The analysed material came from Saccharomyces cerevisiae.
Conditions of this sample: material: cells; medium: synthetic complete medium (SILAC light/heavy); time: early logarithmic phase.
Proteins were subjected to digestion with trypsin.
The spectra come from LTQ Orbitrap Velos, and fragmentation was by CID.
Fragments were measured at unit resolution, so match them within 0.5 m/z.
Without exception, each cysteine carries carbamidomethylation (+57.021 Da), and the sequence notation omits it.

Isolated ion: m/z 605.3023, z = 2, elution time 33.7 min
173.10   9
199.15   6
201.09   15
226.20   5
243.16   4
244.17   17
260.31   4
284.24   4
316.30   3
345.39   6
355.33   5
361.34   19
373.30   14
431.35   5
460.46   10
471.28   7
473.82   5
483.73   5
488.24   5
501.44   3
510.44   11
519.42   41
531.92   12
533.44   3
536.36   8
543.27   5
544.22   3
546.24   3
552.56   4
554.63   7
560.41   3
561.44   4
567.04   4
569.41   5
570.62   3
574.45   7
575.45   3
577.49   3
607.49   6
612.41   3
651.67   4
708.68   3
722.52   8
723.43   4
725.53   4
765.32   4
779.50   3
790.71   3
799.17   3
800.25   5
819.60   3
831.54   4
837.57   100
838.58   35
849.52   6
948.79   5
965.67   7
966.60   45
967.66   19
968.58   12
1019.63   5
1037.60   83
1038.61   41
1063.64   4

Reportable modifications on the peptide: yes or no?
The answer is no.

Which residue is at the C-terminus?
K, lysine.

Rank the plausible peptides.
FPWKDYPEK
Assignment confidence: 0.95

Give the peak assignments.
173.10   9 unassigned
199.15   6 unassigned
201.09   15 unassigned
226.20   5 unassigned
243.16   4 unassigned
244.17   17 unassigned
260.31   4 unassigned
284.24   4 unassigned
316.30   3 unassigned
345.39   6 unassigned
355.33   5 y3-H2O
361.34   19 unassigned
373.30   14 y3
431.35   5 b3
460.46   10 unassigned
471.28   7 unassigned
473.82   5 unassigned
483.73   5 unassigned
488.24   5 unassigned
501.44   3 unassigned
510.44   11 unassigned
519.42   41 y4-NH3
531.92   12 y8 2+
533.44   3 unassigned
536.36   8 y4
543.27   5 unassigned
544.22   3 unassigned
546.24   3 unassigned
552.56   4 unassigned
554.63   7 unassigned
560.41   3 unassigned
561.44   4 unassigned
567.04   4 unassigned
569.41   5 unassigned
570.62   3 unassigned
574.45   7 unassigned
575.45   3 unassigned
577.49   3 unassigned
607.49   6 unassigned
612.41   3 unassigned
651.67   4 unassigned
708.68   3 unassigned
722.52   8 unassigned
723.43   4 unassigned
725.53   4 unassigned
765.32   4 unassigned
779.50   3 y6
790.71   3 unassigned
799.17   3 unassigned
800.25   5 unassigned
819.60   3 b6-H2O
831.54   4 unassigned
837.57   100 b6
838.58   35 b6 M+1
849.52   6 unassigned
948.79   5 unassigned
965.67   7 y7
966.60   45 unassigned
967.66   19 unassigned
968.58   12 unassigned
1019.63   5 unassigned
1037.60   83 unassigned
1038.61   41 unassigned
1063.64   4 b8

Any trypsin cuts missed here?
1, after K4.

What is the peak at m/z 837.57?
For m/z 837.57, the assignment is b6: the first 6 residues (FPWKDY), charge 1+.

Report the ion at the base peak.
m/z 837.57 is due to b6, that is, the first 6 residues (FPWKDY), charge 1+.